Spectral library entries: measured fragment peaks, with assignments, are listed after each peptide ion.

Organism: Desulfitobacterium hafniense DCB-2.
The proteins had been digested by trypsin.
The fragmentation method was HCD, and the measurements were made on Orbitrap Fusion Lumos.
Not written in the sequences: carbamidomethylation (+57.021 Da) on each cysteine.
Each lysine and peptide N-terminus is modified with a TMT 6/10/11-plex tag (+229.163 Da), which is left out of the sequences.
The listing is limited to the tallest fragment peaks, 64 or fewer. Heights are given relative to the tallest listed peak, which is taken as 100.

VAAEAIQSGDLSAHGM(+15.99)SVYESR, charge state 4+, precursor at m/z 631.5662
101.071	5	imm Q
102.055	3	imm E
110.072	14	imm H
136.076	13	imm Y
175.120	6	y(1)
195.089	3	internal HG
209.104	4	internal AH
230.082	6	?
230.171	10	intact tag
245.126	4	y(2)-NH3
247.109	7	?
260.089	9	internal SGD
262.152	21	y(2)
301.245	8	a(1)
329.241	16	b(1)
348.157	3	?
370.138	4	?
371.122	6	?
391.196	4	y(3)
400.278	16	b(2)
430.289	3	?
471.316	25	b(3)
487.311	3	?
509.244	10	y(9)-CH4SO²⁺
510.767	3	?
541.243	7	y(9)²⁺
554.260	9	y(4)
566.283	3	?
572.364	12	a(4)
588.279	3	y(11)-CH4SO²⁺
588.359	3	?
599.357	4	?
600.359	97	b(4)
616.355	15	?
620.278	3	y(11)²⁺
643.402	10	a(5)
644.821	3	?
653.329	6	y(5)
670.394	4	?
671.397	100	b(5)
717.403	3	?
730.846	3	?
740.361	11	y(6)
745.398	14	?
748.330	4	?
774.362	5	y(15)-CH4SO²⁺
774.864	7	y(15)-CH4SO²⁺+i
784.482	15	b(6)
802.419	20	?
806.362	3	y(15)²⁺
806.863	4	y(15)²⁺+i
823.399	8	y(7)-CH4SO
829.883	7	?
859.441	3	?
875.473	5	?
880.421	44	y(8)-CH4SO
885.457	6	?
903.468	14	?
944.419	12	y(8)
1017.480	19	y(9)-CH4SO
1081.479	5	y(9)
1088.518	9	y(10)-CH4SO
1149.569	22	?
1175.550	10	y(11)-CH4SO
Certainty: 0.99

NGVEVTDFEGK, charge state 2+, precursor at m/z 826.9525
120.081	4	imm F
157.097	3	internal GV
173.150	8	?
175.157	4	?
176.160	7	?
178.249	19	?
178.256	16	?
183.114	4	internal VT-H2O
186.153	5	?
188.160	12	?
201.124	4	internal VT
230.171	100	intact tag
247.198	4	?
248.181	3	?
255.135	4	?
286.140	3	internal GVE
316.219	11	a(1)
344.214	23	b(1)
373.241	7	a(2)
376.277	18	y(1)
401.236	31	b(2)
433.299	35	y(2)
455.282	6	?
472.310	25	a(3)
500.305	23	b(3)
562.343	9	y(3)
601.352	9	a(4)
612.323	5	b(4)-NH3
629.347	50	b(4)
700.422	6	a(5)
709.410	25	y(4)
728.417	9	b(5)
729.420	10	?
788.401	4	?
809.368	5	?
818.446	5	precursor-NH3²⁺
818.941	11	?
824.436	7	y(5)
829.466	5	b(6)
897.529	3	?
925.487	12	y(6)
926.488	16	b(7)-H2O
927.469	5	b(7)-NH3
944.491	28	b(7)
945.493	33	b(7)+i
1024.555	11	y(7)
1025.557	14	y(7)+i
1064.571	4	?
1092.560	6	?
1135.593	4	y(8)-H2O
1136.591	6	?
1154.600	14	?
1193.605	6	?
1220.598	5	b(9)
1221.607	11	?
1310.692	7	?
1467.967	3	?
1477.751	6	?
1479.751	5	?
1481.749	4	?
1495.770	17	?
1496.769	21	?
1498.779	8	?
1499.777	11	?
Certainty: 0.99

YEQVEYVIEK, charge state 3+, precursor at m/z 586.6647
102.055	9	imm E
110.072	5	?
119.049	3	?
136.076	73	imm Y
178.254	6	?
185.165	7	?
203.067	4	?
215.139	4	?
229.119	6	internal VE
230.171	30	intact tag
235.145	8	?
265.119	4	?
301.208	4	?
325.672	5	?
343.690	4	?
365.240	3	a(1)
371.715	3	?
376.277	55	y(1)
393.235	11	b(1)
416.255	3	?
433.299	5	?
459.298	7	?
472.253	3	?
486.290	6	?
487.293	21	?
494.284	4	a(2)
501.326	5	?
505.321	82	y(2)
522.278	25	b(2)
529.321	5	?
536.259	3	?
539.305	10	?
558.345	4	?
558.369	5	?
559.351	9	?
588.286	3	?
598.342	3	?
616.353	10	?
618.405	70	y(3)
622.342	9	a(3)
628.344	3	?
633.359	8	?
647.391	4	?
650.337	77	b(3)
697.411	3	?
701.406	4	?
715.422	11	?
717.474	17	y(4)
721.411	12	a(4)
727.476	3	?
749.406	43	b(4)
755.472	3	?
814.490	5	?
850.454	12	a(5)
856.519	3	?
877.448	3	?
878.449	100	b(5)
880.538	6	y(5)
1013.518	11	a(6)
1041.513	28	b(6)
1042.516	30	b(6)+i
1058.560	5	?
1059.563	7	?
1140.582	6	b(7)
Certainty: 0.99

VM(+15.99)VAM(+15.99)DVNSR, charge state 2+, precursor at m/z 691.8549
158.093	3	y(1)-NH3
173.150	2	?
175.119	8	y(1)
178.249	4	?
178.256	4	?
188.160	2	?
230.171	21	intact tag
245.125	6	y(2)-NH3
246.133	2	?
262.151	3	y(2)
301.245	35	a(1)
316.162	3	?
329.240	13	b(1)
342.142	3	?
359.168	4	y(3)-NH3
360.176	2	?
376.195	2	y(3)
412.277	7	b(2)-CH4SO
415.231	4	?
431.202	2	?
444.221	5	?
452.216	2	?
457.335	8	?
459.244	4	?
475.264	28	y(4)
476.274	4	b(2)
483.351	6	?
511.345	5	b(3)-CH4SO
544.285	3	?
547.349	6	a(3)
575.345	2	b(3)
582.383	5	b(4)-CH4SO
590.291	5	y(5)
591.845	2	?
606.831	2	?
618.850	2	?
627.856	100	?
646.382	2	b(4)
652.343	8	?
659.855	39	precursor-CH4SO²⁺
726.435	4	?
729.352	2	?
744.364	5	y(7)-CH4SO
780.447	19	?
790.436	2	?
843.433	6	y(8)-CH4SO
844.445	10	b(6)-CH4SO
869.410	2	?
879.516	3	?
908.444	2	b(6)
926.470	17	?
933.409	2	?
982.498	2	?
990.468	3	y(9)-CH4SO
993.560	2	?
1025.541	6	?
1079.556	1	?
1089.532	1	?
1096.576	15	?
1099.586	10	?
1100.584	10	?
1146.556	2	?
1160.573	3	?
1163.586	3	?
Certainty: 0.99

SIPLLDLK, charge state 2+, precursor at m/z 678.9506
103.067	2	?
136.351	2	?
155.942	2	?
173.150	5	?
175.157	3	?
176.160	4	?
176.166	2	?
178.250	20	?
178.257	7	?
183.150	11	internal IP-CO
186.153	2	?
188.160	5	?
193.860	2	?
208.102	2	?
211.145	11	internal IP
212.779	2	?
227.645	2	?
230.171	63	intact tag
230.178	2	?
268.690	2	?
273.212	2	?
287.193	5	?
287.894	2	?
289.208	19	a(1)
294.459	2	?
299.193	8	?
309.887	2	?
317.203	100	b(1)
324.229	4	internal IPL
376.277	32	y(1)
384.283	5	?
402.293	48	a(2)
412.278	10	b(2)-H2O
430.288	68	b(2)
439.256	13	internal PLLD
453.721	3	?
489.362	64	y(2)
523.458	2	?
527.341	3	b(3)
552.342	4	internal PLLDL
560.350	2	?
604.389	23	y(3)
612.430	6	a(4)
640.425	17	b(4)
698.448	3	?
717.473	18	y(4)
724.226	2	?
725.516	3	a(5)
753.510	7	b(5)
769.484	6	?
772.492	4	?
830.558	9	y(5)
868.537	32	b(6)
909.599	4	y(6)-H2O
909.956	2	?
927.610	96	y(6)
981.623	3	b(7)
1040.697	7	y(7)
1127.727	10	?
1198.765	16	?
1199.763	25	?
1201.773	10	?
1202.771	13	?
1261.715	3	?
Certainty: 0.99